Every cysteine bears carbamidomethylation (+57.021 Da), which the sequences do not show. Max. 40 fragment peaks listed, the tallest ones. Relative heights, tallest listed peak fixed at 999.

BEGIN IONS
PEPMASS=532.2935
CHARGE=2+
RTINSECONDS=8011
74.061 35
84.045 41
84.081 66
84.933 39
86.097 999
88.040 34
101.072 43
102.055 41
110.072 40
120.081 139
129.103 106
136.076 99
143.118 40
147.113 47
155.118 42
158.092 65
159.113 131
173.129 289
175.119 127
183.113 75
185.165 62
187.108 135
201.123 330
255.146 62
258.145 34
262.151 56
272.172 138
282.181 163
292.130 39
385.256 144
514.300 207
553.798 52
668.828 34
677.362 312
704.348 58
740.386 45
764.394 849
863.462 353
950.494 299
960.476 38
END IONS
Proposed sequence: LSVSYELPR - confident
Modified residues: none
Calculated monoisotopic mass: 1062.5710 Da
Precursor error: +1.4 ppm
Matched intensity: 82%
Bond coverage: 8 of 8
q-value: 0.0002
Ion assignments:
175.12 → y1
272.17 → y2
385.26 → y3
514.30 → y4
677.36 → y5
764.39 → y6
863.46 → y7
950.49 → y8
201.12 → b2
158.09 → y1-NH3
255.15 → y2-NH3
183.11 → b2-H2O
282.18 → b3-H2O
173.13 → a2
159.11 → internal SV-CO
187.11 → internal SV
84.05 → immonium E-H2O
86.10 → immonium L/I
102.06 → immonium E
136.08 → immonium Y

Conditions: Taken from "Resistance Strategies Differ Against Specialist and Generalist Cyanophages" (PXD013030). The sample: organism: Synechococcus; treatment: cyanophage infection. The protease used was trypsin. Spectra were acquired by HCD fragmentation; the instrument was Q Exactive.